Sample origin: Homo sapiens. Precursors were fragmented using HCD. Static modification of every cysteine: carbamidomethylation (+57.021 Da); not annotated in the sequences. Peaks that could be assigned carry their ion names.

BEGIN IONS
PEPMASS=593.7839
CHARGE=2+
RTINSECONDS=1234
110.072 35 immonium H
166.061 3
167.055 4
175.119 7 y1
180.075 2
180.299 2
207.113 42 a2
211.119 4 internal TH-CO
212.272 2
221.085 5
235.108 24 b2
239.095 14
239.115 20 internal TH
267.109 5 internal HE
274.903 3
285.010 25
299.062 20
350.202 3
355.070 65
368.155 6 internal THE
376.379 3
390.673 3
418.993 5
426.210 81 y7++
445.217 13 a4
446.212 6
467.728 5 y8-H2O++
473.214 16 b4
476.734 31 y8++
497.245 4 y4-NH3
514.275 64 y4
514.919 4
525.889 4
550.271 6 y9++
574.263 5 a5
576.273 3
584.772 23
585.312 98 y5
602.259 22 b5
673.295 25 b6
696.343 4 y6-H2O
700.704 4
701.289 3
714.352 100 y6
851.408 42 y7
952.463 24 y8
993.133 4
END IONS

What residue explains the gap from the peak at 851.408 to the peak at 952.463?
Observed 101.055, residue mass 101.048, matched to threonine (T).

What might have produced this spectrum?
1) SFTHEAPNQR, 99%